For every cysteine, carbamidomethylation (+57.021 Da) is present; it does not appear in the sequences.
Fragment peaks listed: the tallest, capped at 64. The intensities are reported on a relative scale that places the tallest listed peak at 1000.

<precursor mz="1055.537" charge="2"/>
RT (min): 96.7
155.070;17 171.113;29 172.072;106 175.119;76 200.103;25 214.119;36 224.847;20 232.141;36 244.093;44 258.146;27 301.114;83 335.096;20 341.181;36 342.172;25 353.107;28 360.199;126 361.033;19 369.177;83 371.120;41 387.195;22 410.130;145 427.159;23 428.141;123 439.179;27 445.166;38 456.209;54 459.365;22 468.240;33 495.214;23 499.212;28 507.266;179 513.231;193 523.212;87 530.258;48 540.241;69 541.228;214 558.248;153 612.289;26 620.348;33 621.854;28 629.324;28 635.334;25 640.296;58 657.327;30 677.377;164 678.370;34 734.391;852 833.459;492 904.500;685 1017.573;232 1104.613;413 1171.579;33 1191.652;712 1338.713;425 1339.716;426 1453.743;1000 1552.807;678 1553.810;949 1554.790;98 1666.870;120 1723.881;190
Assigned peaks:
175.119	y1+
232.141	y2+
360.199	y4+
507.266	y5+
620.348	y6+
677.377	y7+
734.391	y8+
833.459	y9+
904.500	y10+
1017.573	y11+
1104.613	y12+
1191.652	y13+
1338.713	y14+
1453.743	y15+
1552.807	y16+
172.072	b2+
301.114	b3+
445.166	b5+
558.248	b6+
657.327	b7+
371.120	b4-NH3+
427.159	b5-H2O+
428.141	b5-NH3+
540.241	b6-H2O+
541.228	b6-NH3+
640.296	b7-NH3+
530.258	a6+
629.324	a7+
171.113	int. GI
214.119	int. VGG
244.093	int. NE
258.146	int. SGI
1339.716	y14+ M+1
1553.810	y16+ M+1
Top candidate: GNESGIVDFSSLAVGGIFGAGR (prob. 98%)
Modifications: none | Formula: C92H144N26O31 | Explained intensity: 86% | Protein: cyclin-dependent kinase (SMACR_02155, A0A8S8ZR43) | Protein positions: 461-482 | Organism: Sordaria macrospora | Measured neutral mass: 2109.059 Da

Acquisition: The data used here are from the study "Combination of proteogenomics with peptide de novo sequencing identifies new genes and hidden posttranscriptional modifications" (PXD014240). Sample organism: Sordaria macrospora. Conditions of this sample: strain: R19027 (wild type); genotype: wild type; genome: PRJNA391581; material: mycelium; time: 7 days; medium: BMM liquid medium; method: trypsin digestion, pH 8. The protein sample was treated with trypsin for digestion.